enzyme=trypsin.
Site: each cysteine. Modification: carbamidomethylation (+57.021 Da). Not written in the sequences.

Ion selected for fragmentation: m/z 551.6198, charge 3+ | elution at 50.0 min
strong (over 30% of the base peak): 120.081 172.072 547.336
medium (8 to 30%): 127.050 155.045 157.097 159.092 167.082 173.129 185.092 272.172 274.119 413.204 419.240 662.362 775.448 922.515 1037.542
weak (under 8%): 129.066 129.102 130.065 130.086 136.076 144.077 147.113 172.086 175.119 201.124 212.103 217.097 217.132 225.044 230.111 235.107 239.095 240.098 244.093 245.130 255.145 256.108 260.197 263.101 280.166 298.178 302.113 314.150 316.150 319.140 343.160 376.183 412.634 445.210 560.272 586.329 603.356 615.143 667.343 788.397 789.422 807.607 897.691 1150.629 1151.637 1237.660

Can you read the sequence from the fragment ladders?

The precursor has m/z 551.6198 and charge 3+, which gives a neutral mass of 1651.838 Da.

Stepping through the y ions from the C-terminus, beginning from water plus a proton (19.018):
y1 175.119: +156.101 = R
y2 272.172: +97.053 = P
y3 419.240: +147.068 = F
y4 547.336: +128.096 = K
y5 662.362: +115.026 = D
y6 775.448: +113.086 = L/I
y7 922.515: +147.067 = F
y8 1037.542: +115.027 = D
y9 1150.629: +113.087 = L/I
y10 1237.660: +87.031 = S
Final y -> MH+: 415.18 = residues left unassigned

b series, N-terminal residue first, counted from a proton (1.007):
b2 172.072: +171.065 = a gap that may be G + N (this step gives no order)
b3 319.140: +147.068 = F

Given the precursor mass, the b ion at 319.140 and the y ion at 1237.660 break bonds that are 97.05 apart: P

So far the sequence reads {171.065}FPSLDFLDKFPR, with masses in place of the unread parts. Mass does not tell L from I, so L stands for either.

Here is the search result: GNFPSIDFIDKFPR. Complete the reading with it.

- GN: calculated 171.064, observed 171.065
Total: 1651.836 Da calculated, 1651.838 Da from the precursor.

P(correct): 99%
Fragment ions: 120.081 imm. F | 144.077 a2 | 155.045 b2-17 | 157.097 int PS-28 | 167.082 int PS-18 | 172.072 b2 | 173.129 int SI-28 | 175.119 y1 | 185.092 int PS | 201.124 int SI | 217.132 int FP-28 | 235.107 int DF-28 | 245.130 int FP | 255.145 y2-17 | 263.101 int DF | 272.172 y2 | 280.166 int PSI-18 | 298.178 int PSI | 302.113 b3-17 | 316.150 int SID | 319.140 b3 | 413.204 int PSID | 419.240 y3 | 547.336 y4 | 560.272 int PSIDF | 662.362 y5 | 775.448 y6 | 922.515 y7 | 1037.542 y8 | 1150.629 y9 | 1237.660 y10